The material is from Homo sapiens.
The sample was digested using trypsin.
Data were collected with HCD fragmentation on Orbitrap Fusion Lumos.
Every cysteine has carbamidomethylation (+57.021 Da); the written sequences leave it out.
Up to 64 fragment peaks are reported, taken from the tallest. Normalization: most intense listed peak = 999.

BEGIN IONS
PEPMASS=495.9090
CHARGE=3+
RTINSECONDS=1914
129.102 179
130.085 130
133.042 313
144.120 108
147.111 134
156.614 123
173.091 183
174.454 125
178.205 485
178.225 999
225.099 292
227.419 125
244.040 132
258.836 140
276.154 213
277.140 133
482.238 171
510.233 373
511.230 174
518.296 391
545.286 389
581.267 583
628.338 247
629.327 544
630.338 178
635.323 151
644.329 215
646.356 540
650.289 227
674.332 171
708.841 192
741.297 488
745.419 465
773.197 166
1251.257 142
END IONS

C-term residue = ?
Lysine, K.

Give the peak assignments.
* 129.10 = y1-H2O
* 130.09 = y1-NH3
* 133.04 = Imm-C(cam)
* 147.11 = y1
* 225.10 = b2
* 276.15 = y2
* 482.24 = a5
* 510.23 = b5
* 518.30 = y3
* 581.27 = b6
* 628.34 = y4-H2O
* 629.33 = y4-NH3
* 646.36 = y4
* 741.30 = b7
* 745.42 = y5

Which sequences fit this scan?
SHEGVACVQK[+114.0429]EK
How sure: 0.99

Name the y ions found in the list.
y1, y2, y3, y4 and y5.

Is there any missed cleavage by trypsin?
No site was missed.

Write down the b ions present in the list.
b2, b5, b6 and b7.